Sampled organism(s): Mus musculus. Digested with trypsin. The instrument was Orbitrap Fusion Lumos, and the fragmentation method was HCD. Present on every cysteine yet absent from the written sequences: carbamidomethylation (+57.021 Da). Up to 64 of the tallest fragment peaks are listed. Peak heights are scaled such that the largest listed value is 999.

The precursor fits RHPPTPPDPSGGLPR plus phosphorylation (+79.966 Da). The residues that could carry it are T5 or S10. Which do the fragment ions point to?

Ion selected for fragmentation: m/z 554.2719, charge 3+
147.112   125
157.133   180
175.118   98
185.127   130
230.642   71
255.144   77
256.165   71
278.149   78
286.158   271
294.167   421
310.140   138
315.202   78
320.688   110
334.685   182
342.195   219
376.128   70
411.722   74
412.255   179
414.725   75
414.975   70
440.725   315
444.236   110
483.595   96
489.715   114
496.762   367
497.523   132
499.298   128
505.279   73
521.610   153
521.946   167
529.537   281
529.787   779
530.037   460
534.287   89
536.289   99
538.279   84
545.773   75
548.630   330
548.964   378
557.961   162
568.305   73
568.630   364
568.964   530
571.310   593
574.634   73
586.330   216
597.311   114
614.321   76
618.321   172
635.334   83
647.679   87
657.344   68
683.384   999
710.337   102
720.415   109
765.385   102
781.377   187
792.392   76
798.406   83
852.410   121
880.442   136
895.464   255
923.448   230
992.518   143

It is T5, and not S10, that fits y10^2+ at 496.762, y7 at 683.384 and y9 at 895.464. It sits on T5: RHPPT[+79.9663]PPDPSGGLPR.

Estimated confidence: very high, 99%
Peak assignments: y7 (683.384) | b5-H3PO4 (571.310) | b2 (294.167) | y10^2+ (496.762) | b8-H3PO4^2+ (440.725) | b5-H3PO4^2+ (286.158) | y9 (895.464) | y7^2+ (342.195) | y6 (586.330) | y8-NH3 (781.377) | b6-H3PO4^2+ (334.685) | prec-H3PO4^3+ iso1 (521.946) | prec-H3PO4^3+ (521.610) | y10 (992.518) | int PPD (310.140) | b8-H3PO4 (880.442) | y5 (499.298) | b8^2+ (489.715) | y1 (175.118) | y11-H3PO4^2+ (538.279) | y8 (798.406) | y13-H3PO4^2+ (635.334) | y2-NH3 (255.144) | int PPT[+79.9663] (376.128)